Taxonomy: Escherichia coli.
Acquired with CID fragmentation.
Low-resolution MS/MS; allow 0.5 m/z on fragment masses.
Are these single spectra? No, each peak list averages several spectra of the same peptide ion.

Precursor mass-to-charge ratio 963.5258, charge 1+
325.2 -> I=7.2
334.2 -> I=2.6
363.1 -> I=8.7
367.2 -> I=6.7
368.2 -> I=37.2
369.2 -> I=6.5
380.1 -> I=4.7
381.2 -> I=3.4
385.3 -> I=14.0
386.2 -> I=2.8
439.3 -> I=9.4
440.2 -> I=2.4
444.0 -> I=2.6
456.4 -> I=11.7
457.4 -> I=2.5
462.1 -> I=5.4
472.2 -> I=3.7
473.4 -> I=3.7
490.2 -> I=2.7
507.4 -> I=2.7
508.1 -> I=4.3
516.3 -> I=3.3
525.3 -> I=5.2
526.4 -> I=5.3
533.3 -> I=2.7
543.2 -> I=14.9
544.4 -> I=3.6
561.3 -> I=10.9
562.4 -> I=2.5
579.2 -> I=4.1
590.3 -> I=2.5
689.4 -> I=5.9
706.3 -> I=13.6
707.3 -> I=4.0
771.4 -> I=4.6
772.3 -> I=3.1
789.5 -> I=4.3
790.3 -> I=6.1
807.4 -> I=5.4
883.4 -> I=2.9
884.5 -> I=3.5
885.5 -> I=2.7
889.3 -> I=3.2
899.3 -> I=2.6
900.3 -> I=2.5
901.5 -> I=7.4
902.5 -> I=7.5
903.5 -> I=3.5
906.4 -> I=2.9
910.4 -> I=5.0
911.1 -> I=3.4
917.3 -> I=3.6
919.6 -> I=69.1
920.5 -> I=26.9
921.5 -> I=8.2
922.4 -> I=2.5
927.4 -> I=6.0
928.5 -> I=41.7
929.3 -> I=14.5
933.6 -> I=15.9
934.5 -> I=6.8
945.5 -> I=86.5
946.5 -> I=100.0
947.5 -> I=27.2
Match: GVTYSAPLR
Est. probability: 99%
Other candidates: nothing close
Molecular formula: C43H70N12O13; Monoisotopic mass: 962.5185 Da; Explained intensity: 45%; Cleavages seen: 4 of 8; Source protein: DNA-directed RNA polymerase subunit beta (rpoB, P0A8V2); Residues whose order the peaks leave open: G1-T3, P7-R9
Fragment ions:
m/z 946.5: prec-17
m/z 945.5: prec-18
m/z 368.2: y3-17
m/z 543.2: y5
m/z 385.3: y3
m/z 706.3: y6
m/z 456.4: y4
m/z 561.3: b6-18
m/z 439.3: y4-17
m/z 369.2: y3-17 isotope
m/z 707.3: y6 isotope
m/z 386.2: y3 isotope
m/z 457.4: y4 isotope
m/z 562.4: b6-18 isotope
m/z 440.2: y4-17 isotope